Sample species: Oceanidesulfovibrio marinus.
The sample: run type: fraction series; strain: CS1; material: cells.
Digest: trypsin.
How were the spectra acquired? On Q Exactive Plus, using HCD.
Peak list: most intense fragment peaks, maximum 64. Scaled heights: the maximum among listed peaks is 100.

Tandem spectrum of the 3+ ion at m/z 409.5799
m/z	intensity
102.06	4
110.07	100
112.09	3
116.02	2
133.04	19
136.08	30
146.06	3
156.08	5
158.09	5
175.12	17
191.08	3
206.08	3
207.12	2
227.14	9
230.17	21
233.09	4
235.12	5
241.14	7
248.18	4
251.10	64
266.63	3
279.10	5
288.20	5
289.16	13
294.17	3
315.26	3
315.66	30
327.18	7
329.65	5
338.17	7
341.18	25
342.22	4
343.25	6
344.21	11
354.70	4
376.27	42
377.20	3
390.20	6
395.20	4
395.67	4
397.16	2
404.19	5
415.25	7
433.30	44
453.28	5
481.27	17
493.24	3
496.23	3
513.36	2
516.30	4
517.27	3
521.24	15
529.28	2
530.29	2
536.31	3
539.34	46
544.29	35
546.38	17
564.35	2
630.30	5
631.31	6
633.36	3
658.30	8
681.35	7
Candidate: [TMT6plex]-NAEHLGK[TMT6plex]
Probability: 99%
Modified residues: a TMT 6/10/11-plex tag on the N-terminus and a TMT 6/10/11-plex tag on K7
Theoretical neutral mass: 1225.7185 Da
Explained intensity: 43%
Backbone bonds with an ion: 6 of 6
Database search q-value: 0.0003
Taxon: Oceanidesulfovibrio marinus
Measured neutral mass: 1225.718 Da
Order not fixed by the main ion series: none
Labelled peaks:
m/z 102.06: Imm-E
m/z 110.07: Imm-H
m/z 230.17: intact tag
m/z 341.18: b_4^2
m/z 342.22: y_4^2
m/z 344.21: b_1
m/z 376.27: y_1
m/z 415.25: b_2
m/z 433.30: y_2
m/z 516.30: a_3
m/z 544.29: b_3
m/z 546.38: y_3
m/z 681.35: b_4